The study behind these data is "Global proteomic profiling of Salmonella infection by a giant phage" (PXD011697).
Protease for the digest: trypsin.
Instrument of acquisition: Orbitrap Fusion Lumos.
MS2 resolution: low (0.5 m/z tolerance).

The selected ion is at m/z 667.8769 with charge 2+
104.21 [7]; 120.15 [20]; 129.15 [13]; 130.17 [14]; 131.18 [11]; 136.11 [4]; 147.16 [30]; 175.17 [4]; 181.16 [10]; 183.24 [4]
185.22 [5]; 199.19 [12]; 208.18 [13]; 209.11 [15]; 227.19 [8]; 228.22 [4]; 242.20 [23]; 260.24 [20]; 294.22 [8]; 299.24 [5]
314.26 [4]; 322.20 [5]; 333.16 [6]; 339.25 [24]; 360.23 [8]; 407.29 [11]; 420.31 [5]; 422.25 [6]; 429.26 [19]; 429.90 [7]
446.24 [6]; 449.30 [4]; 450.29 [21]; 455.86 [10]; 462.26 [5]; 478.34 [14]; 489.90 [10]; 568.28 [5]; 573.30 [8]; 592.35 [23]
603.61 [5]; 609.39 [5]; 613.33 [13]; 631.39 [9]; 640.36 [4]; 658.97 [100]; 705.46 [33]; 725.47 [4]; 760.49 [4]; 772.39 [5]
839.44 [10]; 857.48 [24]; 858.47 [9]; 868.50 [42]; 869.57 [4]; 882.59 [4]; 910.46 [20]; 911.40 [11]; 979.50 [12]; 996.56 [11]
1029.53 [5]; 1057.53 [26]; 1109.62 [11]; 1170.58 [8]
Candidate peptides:
1) QPLQYLNAFIK (prob. 0.99)
Molecular formula: C64H99N15O16
Monoisotopic mass: 1333.7394 Da
Precursor error: -0.1 ppm
Matched intensity: 73%
Bonds covered: 9 of 10
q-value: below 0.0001
Order not fixed by the main ion series: Q1-P2
Ions assigned:
ion	m/z
precursor-H2O^2	658.97
y7	868.50
y6	705.46
y1	147.16
b9-H2O	1057.53
b3	339.25
b7	857.48
y5	592.35
y2-H2O	242.20
b4-NH3	450.29
Imm-F	120.15
y2	260.24
b8-H2O	910.46
b2-NH3	209.11
y1-NH3	130.17
y4	478.34
b5-NH3	613.33
y1-H2O	129.15
b2-H2O	208.18
y8-NH3	979.50
y9	1109.62
y3	407.29
b8-H2O 13C	911.40
y8	996.56
b7-H2O	839.44
b7 13C	858.47
b10-H2O	1170.58
b3-NH3	322.20
y7 13C	869.57
b4-H2O	449.30
Imm-Y	136.11
b6-H2O	725.47